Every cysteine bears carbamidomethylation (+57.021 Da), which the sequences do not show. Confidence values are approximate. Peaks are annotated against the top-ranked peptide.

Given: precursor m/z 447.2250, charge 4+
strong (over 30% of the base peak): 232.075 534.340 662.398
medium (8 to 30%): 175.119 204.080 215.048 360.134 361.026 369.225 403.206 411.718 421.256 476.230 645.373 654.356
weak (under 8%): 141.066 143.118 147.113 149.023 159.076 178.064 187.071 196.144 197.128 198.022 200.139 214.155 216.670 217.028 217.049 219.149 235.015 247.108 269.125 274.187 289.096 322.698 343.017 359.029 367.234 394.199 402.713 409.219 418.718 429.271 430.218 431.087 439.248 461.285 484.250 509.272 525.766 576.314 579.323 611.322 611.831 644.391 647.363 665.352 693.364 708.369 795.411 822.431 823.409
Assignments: {"y1": 147.113, "y8(2+)": 461.285, "y10(2+)": 576.314, "y11(2+)": 611.831, "y12(2+)": 693.364}
Best match: TSDPYADDPIRHSALK
Posterior probability: 90%
Molecular formula: C77H120N22O27 | Monoisotopic mass: 1784.8693 Da | Mass error: +0.9 ppm | Explained intensity: 3% | Cleavages seen: 5 of 15 | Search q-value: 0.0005 | Protein: Sulfite oxidase, mitochondrial (SUOX, Q3MHX0) | Protein's organism: Bos taurus | Observed mass: 1784.871 Da
Probable second peptide in the scan: ACQIFVR (2+), giving y1 175.119, b2 232.075, y2 274.187, b3 360.134, y3 421.256, y4 534.340, y5 662.398, y6 822.431

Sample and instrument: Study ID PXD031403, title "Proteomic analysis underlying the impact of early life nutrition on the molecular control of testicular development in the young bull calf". Organism: Bos taurus. Sample details: material: testes parenchyma. Enzyme: trypsin. The fragmentation method was HCD, and the measurements were made on Q Exactive.